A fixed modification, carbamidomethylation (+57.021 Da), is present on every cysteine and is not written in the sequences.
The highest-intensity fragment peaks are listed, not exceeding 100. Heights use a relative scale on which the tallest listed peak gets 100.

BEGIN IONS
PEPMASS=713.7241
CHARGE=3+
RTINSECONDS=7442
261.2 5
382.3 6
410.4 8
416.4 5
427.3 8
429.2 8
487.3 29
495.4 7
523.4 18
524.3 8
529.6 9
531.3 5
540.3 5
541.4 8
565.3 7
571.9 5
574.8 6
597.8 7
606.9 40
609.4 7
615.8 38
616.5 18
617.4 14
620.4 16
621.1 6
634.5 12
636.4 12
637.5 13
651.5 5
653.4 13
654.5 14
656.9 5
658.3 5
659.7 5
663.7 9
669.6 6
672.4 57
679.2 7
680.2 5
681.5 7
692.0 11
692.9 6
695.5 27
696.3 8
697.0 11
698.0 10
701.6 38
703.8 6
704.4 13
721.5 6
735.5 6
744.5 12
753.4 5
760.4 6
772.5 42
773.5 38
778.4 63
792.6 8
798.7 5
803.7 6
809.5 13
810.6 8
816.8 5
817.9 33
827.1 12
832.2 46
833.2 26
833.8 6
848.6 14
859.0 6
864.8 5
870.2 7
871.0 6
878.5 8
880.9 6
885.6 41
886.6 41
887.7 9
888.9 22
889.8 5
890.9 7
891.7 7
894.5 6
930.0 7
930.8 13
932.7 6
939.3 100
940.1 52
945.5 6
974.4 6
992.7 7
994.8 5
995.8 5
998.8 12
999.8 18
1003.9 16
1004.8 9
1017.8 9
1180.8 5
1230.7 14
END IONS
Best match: [Delta:H(2)C(2)]-RLNLPDLPTTTIGSFPQSR
Estimated probability: 80%
Neutral mass: 2138.150 Da
Assigned peaks:
* 487.3 = y4
* 634.5 = y5
* 721.5 = y6
* 778.4 = y7
* 891.7 = y8
* 992.7 = y9
* 597.8 = y11++
* 410.4 = b3
* 523.4 = b4
* 620.4 = b5
* 735.5 = b6
* 848.6 = b7
* 945.5 = b8
* 681.5 = b12++
* 827.1 = b15++
* 939.3 = b17++
* 704.4 = y6-NH3
* 637.5 = y12-H2O++
* 1230.7 = b11-H2O
* 615.8 = b11-H2O++
* 744.5 = b14-H2O++
* 817.9 = b15-H2O++
* 930.8 = b17-H2O++
* 382.3 = a3
* 524.3 = b4 M+1

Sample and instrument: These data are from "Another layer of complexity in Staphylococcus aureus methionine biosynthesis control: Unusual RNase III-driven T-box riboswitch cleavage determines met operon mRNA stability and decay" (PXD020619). The biological source of the sample is Staphylococcus aureus subsp. aureus str. Newman. Enzyme used for proteolysis: trypsin. Note that fragmentation was by CID. Low-resolution MS/MS; allow 0.5 m/z on fragment masses.